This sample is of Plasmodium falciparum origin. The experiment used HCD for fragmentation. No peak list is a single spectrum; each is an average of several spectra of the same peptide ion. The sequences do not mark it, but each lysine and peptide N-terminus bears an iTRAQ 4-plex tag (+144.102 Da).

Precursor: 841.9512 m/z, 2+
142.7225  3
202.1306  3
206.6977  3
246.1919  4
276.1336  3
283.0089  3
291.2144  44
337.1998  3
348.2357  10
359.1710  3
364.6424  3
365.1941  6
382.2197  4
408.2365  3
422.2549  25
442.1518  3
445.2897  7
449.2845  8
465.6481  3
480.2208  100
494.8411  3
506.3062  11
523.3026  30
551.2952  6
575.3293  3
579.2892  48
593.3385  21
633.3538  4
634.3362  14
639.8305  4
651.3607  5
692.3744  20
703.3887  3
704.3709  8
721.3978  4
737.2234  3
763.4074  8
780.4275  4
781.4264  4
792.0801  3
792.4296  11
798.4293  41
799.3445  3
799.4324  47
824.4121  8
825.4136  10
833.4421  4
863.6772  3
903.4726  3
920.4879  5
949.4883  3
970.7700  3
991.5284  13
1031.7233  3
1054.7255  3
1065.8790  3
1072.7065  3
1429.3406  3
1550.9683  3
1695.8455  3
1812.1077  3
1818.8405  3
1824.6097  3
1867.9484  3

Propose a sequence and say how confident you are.
- GYDVIAQAQSGTGK: very strong

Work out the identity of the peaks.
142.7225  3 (none)
202.1306  3 (b1)
206.6977  3 (none)
246.1919  4 (none)
276.1336  3 (none)
283.0089  3 (none)
291.2144  44 (y1)
337.1998  3 (a2)
348.2357  10 (y2)
359.1710  3 (none)
364.6424  3 (none)
365.1941  6 (b2)
382.2197  4 (none)
408.2365  3 (none)
422.2549  25 (none)
442.1518  3 (none)
445.2897  7 (none)
449.2845  8 (y3)
465.6481  3 (none)
480.2208  100 (b3)
494.8411  3 (none)
506.3062  11 (y4)
523.3026  30 (none)
551.2952  6 (a4)
575.3293  3 (y5-H2O)
579.2892  48 (b4)
593.3385  21 (y5)
633.3538  4 (none)
634.3362  14 (none)
639.8305  4 (none)
651.3607  5 (none)
692.3744  20 (b5)
703.3887  3 (y6-H2O)
704.3709  8 (y6-NH3)
721.3978  4 (y6)
737.2234  3 (none)
763.4074  8 (b6)
780.4275  4 (none)
781.4264  4 (none)
792.0801  3 (none)
792.4296  11 (y7)
798.4293  41 (none)
799.3445  3 (none)
799.4324  47 (none)
824.4121  8 (none)
825.4136  10 (none)
833.4421  4 (p-NH3++)
863.6772  3 (none)
903.4726  3 (y8-NH3)
920.4879  5 (y8)
949.4883  3 (none)
970.7700  3 (none)
991.5284  13 (y9)
1031.7233  3 (none)
1054.7255  3 (none)
1065.8790  3 (none)
1072.7065  3 (none)
1429.3406  3 (none)
1550.9683  3 (none)
1695.8455  3 (none)
1812.1077  3 (none)
1818.8405  3 (none)
1824.6097  3 (none)
1867.9484  3 (none)

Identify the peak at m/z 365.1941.
Peak m/z 365.1941 -> b2: the first 2 residues (GY), charge 1+.

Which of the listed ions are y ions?
y1, y2, y3, y4, y5, y6, y7, y8 and y9.

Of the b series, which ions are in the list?
b1, b2, b3, b4, b5 and b6.